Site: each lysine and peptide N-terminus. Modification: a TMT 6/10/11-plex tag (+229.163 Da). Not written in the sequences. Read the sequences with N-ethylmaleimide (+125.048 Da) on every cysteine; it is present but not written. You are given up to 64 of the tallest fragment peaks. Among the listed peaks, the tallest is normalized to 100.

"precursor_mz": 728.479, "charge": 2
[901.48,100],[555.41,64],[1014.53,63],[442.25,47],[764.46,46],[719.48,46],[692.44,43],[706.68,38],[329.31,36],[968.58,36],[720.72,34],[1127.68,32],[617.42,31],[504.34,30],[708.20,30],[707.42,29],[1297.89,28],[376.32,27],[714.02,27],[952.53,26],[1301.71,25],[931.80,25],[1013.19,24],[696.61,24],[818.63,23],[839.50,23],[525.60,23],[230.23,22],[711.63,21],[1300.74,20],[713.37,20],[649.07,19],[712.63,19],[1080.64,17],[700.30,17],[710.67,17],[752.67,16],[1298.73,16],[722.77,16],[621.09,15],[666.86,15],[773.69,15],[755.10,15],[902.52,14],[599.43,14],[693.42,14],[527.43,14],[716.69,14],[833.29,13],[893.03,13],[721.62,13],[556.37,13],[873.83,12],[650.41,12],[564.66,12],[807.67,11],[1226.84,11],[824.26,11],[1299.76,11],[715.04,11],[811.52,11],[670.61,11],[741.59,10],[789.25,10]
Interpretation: VLLHFIQK (almost certain, 99%)
Modified residues: only the fixed ones; Elemental formula: C65[13C]8H120N14[15N]2O14; Bond coverage: 7 of 7; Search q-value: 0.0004; Source protein: Prostamide/prostaglandin F synthase (Prxl2b, Q9DB60); Organism: Mus musculus; Neutral mass: 1454.943 Da; Order not fixed by the main ion series: none
Ion assignments: b1 at 329.31, y1 at 376.32, b2 at 442.25, y2 at 504.34, a3 at 527.43, b3 at 555.41, b3 isotope at 556.37, y3-18 at 599.43, y3 at 617.42, b4 at 692.44, b4 isotope at 693.42, precursor-18^2+ at 719.48, y4 at 764.46, a5 at 811.52, b5 at 839.50, y5 at 901.48, y5 isotope at 902.52, b6 at 952.53, y6 at 1014.53, b7 at 1080.64, y7 at 1127.68

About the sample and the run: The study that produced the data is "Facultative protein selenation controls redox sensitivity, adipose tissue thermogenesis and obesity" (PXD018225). The sample comes from Mus musculus. Proteins were digested with trypsin. MS2 spectra: CID, acquired on LTQ Orbitrap Velos. MS2 resolution: low (0.5 m/z tolerance).